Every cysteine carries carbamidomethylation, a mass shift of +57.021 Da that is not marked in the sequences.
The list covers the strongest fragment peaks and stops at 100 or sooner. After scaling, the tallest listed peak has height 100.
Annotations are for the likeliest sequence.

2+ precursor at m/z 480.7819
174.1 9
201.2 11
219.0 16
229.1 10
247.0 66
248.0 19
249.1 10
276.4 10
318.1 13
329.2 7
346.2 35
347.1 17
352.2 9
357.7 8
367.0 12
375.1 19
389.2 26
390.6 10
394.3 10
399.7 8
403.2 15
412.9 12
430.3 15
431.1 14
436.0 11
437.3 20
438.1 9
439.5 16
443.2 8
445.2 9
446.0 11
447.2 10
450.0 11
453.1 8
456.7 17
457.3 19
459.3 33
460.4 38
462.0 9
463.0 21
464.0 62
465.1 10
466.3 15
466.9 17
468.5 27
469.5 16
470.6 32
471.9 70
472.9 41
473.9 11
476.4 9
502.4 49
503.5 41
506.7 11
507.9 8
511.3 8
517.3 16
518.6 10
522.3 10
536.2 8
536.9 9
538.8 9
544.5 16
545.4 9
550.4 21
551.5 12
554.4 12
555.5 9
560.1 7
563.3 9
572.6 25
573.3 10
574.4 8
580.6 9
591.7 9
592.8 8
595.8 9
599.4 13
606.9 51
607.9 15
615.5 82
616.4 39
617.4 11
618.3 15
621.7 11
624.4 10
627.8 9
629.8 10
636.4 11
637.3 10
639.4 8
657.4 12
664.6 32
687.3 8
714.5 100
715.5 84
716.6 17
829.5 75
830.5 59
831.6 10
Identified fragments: a2 = 219.0 | b2-H2O = 229.1 | b2 = 247.0 | a3 = 318.1 | b3-NH3 = 329.2 | b3 = 346.2 | y6²⁺ = 357.7 | y3 = 389.2 | b4 = 459.3 | precursor-H2O²⁺ = 471.9 | y4 = 502.4 | y5 = 615.5 | y5 13C = 616.4 | y6 = 714.5 | y7 = 829.5
Possible identities:
* MDVILLEK | 0.99
Mods: none
Theoretical neutral mass: 959.5362 Da
Share of listed intensity explained: 32%
Backbone bonds with an ion: 5 of 7
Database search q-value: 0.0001
Measured neutral mass: 959.549 Da

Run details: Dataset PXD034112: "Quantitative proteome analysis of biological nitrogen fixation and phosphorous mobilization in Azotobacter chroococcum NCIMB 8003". The sample: organism: Azotobacter chroococcum; strain: NCIMB 8003; material: cells. Proteolysis: trypsin. Recorded with CID fragmentation (instrument: Orbitrap Fusion). MS2 resolution: low (0.5 m/z tolerance).